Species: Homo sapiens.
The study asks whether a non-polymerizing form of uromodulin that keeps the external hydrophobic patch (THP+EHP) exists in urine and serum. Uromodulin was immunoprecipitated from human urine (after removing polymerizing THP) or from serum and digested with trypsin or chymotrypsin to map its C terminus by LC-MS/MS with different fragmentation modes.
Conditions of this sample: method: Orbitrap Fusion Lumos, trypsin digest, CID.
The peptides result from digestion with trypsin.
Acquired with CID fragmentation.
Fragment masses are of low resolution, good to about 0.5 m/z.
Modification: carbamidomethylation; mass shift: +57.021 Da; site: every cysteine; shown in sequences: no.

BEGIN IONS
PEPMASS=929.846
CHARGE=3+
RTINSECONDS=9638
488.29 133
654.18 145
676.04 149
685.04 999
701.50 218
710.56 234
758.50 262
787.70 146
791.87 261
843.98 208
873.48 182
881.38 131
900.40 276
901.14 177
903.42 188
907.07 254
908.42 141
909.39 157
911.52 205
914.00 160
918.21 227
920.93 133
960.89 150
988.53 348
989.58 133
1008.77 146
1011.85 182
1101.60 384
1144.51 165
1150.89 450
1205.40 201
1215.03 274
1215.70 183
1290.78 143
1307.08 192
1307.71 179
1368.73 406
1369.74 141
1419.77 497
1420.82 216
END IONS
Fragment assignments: 488.29 y4, 873.48 y8, 988.53 y9, 1101.60 y10, 1368.73 y13, 685.04 y13^2, 1290.78 b12, 1419.77 b13, 710.56 b13^2, 787.70 b15^2, 843.98 b16^2, 900.40 b17^2, 1008.77 b19^2, 1150.89 b22^2, 1307.08 b25^2, 676.04 y13-18^2, 701.50 y6 or b13-18^2, 989.58 y9 iso1, 1369.74 y13 iso1, 1420.82 b13 iso1
Best hit: LLDLSHNSLLALEPGILDTANVEALR [probable, 90%]
Modifications: none
Molecular formula: C123H207N33O40
Matched intensity: 60%
Protein: Vasorin (VASN, Q6EMK4)
Protein's organism: Homo sapiens